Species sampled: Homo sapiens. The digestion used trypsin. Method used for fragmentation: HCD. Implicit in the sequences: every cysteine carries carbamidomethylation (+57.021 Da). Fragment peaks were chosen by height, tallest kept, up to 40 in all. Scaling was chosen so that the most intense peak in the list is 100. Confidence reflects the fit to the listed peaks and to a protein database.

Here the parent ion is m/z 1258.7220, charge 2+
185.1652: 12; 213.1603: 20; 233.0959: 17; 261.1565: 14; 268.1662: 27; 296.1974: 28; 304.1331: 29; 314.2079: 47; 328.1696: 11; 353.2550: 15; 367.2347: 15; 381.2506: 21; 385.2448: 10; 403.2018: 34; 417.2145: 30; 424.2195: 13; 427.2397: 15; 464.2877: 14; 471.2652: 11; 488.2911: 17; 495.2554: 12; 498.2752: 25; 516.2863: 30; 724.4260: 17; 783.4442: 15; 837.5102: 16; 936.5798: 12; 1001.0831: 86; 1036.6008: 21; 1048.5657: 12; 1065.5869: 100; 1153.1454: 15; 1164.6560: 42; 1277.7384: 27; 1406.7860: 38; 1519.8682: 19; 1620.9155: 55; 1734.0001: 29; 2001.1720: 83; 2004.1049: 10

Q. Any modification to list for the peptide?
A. No, there is none to report.

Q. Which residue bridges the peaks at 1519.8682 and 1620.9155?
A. The gap is 101.0473, which matches threonine (T), residue mass 101.0477.

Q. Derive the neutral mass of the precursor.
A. Mass (neutral) 2515.429 Da, computed as (m/z − 1.00728) × 2.

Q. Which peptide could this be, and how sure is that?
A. VLTMAPGLITLEIVPFRVAAYNK 99%

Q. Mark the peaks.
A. a2 (185.1652); b2 (213.1603); int(TM) (233.0959); y2 (261.1565); int(PGL) (268.1662); b3-H2O (296.1974); int(TMA) (304.1331); b3 (314.2079); int(PGLI) (381.2506); int(GLIT) (385.2448); int(LTMA) (417.2145); y3 (424.2195); b4-H2O (427.2397); a5 (488.2911); y4 (495.2554); b5-H2O (498.2752); b5 (516.2863); b8 (783.4442); y18^2+ (1001.0831); y19^2+ (1036.6008); y9-NH3 (1048.5657); y9 (1065.5869); y10 (1164.6560); y11 (1277.7384); y12 (1406.7860); y13 (1519.8682); y14 (1620.9155); y15 (1734.0001); y18 (2001.1720)

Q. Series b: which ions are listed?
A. b2, b3, b5 and b8.